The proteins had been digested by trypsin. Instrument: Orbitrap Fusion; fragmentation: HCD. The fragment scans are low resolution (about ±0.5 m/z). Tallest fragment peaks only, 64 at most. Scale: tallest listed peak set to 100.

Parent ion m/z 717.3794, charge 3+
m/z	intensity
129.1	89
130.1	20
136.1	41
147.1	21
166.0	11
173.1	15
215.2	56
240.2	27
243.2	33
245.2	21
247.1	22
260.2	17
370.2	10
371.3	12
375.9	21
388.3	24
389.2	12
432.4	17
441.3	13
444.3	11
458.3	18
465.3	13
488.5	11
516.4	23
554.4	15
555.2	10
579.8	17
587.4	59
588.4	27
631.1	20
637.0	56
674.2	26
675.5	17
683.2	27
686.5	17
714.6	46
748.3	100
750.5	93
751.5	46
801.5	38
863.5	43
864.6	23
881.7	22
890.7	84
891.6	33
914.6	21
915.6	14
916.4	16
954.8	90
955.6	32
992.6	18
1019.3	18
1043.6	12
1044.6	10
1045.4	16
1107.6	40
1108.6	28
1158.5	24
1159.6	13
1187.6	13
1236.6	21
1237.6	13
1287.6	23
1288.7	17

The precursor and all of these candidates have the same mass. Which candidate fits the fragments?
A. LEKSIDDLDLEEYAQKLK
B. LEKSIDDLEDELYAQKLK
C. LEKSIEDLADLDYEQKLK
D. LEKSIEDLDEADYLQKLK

B fits best.

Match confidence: very strong
Ions assigned: 147.1 = y1, 260.2 = y2, 388.3 = y3, 516.4 = y4, 587.4 = y5, 750.5 = y6, 375.9 = y6++, 863.5 = y7, 432.4 = y7++, 992.6 = y8, 1107.6 = y9, 1236.6 = y10, 675.5 = y11++, 890.7 = y15++, 954.8 = y16++, 637.0 = y16+++, 1019.3 = y17++, 243.2 = b2, 458.3 = b4, 686.5 = b6, 801.5 = b7, 914.6 = b8, 1043.6 = b9, 1158.5 = b10, 579.8 = b10++, 1287.6 = b11, 129.1 = y1-H2O, 441.3 = b4-NH3, 215.2 = a2, 370.2 = y3-H2O or y9+++, 371.3 = b3 or y3-NH3, 554.4 = y9++ or b5-NH3, 136.1 = imm Y, 588.4 = y5 iso1, 751.5 = y6 iso1, 864.6 = y7 iso1, 915.6 = b8 iso1, 1044.6 = b9 iso1, 1108.6 = y9 iso1, 1159.6 = b10 iso1, 1237.6 = y10 iso1, 1288.7 = b11 iso1